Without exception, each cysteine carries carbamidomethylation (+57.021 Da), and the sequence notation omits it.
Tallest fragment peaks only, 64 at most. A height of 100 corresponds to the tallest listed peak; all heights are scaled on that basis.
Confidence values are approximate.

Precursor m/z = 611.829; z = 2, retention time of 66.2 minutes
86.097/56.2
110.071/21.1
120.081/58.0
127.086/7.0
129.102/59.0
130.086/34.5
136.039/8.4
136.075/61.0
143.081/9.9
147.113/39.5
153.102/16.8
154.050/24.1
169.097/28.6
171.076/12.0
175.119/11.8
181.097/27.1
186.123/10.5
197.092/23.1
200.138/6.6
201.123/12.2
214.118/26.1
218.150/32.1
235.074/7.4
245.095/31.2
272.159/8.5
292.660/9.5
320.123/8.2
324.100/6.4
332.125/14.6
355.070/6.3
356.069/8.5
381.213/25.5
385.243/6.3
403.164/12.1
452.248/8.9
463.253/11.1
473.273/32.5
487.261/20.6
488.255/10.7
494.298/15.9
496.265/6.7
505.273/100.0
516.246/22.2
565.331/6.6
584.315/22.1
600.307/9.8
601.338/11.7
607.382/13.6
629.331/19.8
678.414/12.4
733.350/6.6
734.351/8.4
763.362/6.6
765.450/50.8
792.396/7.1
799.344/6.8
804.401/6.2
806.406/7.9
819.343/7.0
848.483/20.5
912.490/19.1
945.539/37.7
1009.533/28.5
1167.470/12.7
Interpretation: VNPM[Oxidation]SALLYAK [secure]
PTMs: oxidation on M4
Elemental formula: C55H91N13O16S
Calculated monoisotopic mass: 1221.6427 Da
Intensity explained: 66%
Cleavages seen: 9 of 10
Measured neutral mass: 1221.643 Da
Fragment ions:
86.097/56.2 imm. L/I
110.071/21.1 unknown
120.081/58.0 unknown
127.086/7.0 unknown
129.102/59.0 y1-H2O
130.086/34.5 y1-NH3
136.039/8.4 unknown
136.075/61.0 imm. Y
143.081/9.9 unknown
147.113/39.5 y1
153.102/16.8 unknown
154.050/24.1 unknown
169.097/28.6 unknown
171.076/12.0 unknown
175.119/11.8 unknown
181.097/27.1 unknown
186.123/10.5 a2
197.092/23.1 b2-NH3
200.138/6.6 y2-H2O
201.123/12.2 y2-NH3
214.118/26.1 b2
218.150/32.1 y2
235.074/7.4 internal M[Oxidation]S
245.095/31.2 internal PM[Oxidation]
272.159/8.5 internal SAL
292.660/9.5 unknown
320.123/8.2 unknown
324.100/6.4 unknown
332.125/14.6 internal PM[Oxidation]S
355.070/6.3 unknown
356.069/8.5 unknown
381.213/25.5 y3
385.243/6.3 internal SALL
403.164/12.1 internal PM[Oxidation]SA
452.248/8.9 unknown
463.253/11.1 unknown
473.273/32.5 y9-CH4SO²⁺
487.261/20.6 unknown
488.255/10.7 unknown
494.298/15.9 y4
496.265/6.7 y9-H2O²⁺
505.273/100.0 y9²⁺
516.246/22.2 internal PM[Oxidation]SAL
565.331/6.6 unknown
584.315/22.1 unknown
600.307/9.8 unknown
601.338/11.7 unknown
607.382/13.6 y5
629.331/19.8 internal PM[Oxidation]SALL
678.414/12.4 y6
733.350/6.6 unknown
734.351/8.4 unknown
763.362/6.6 unknown
765.450/50.8 y7
792.396/7.1 unknown
799.344/6.8 unknown
804.401/6.2 unknown
806.406/7.9 unknown
819.343/7.0 unknown
848.483/20.5 y8-CH4SO
912.490/19.1 y8
945.539/37.7 y9-CH4SO
1009.533/28.5 y9
1167.470/12.7 unknown

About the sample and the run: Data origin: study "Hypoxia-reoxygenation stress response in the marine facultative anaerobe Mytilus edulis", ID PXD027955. The sample was sourced from Mytilus edulis. Conditions of this sample: material: digestive gland mitochondria; extract: phosphoprotein enrichment; treatment: hypoxia-reoxygenation (10 min anoxia, 15 min reoxygenation). The peptides result from digestion with trypsin. For these measurements the instrument was Q Exactive.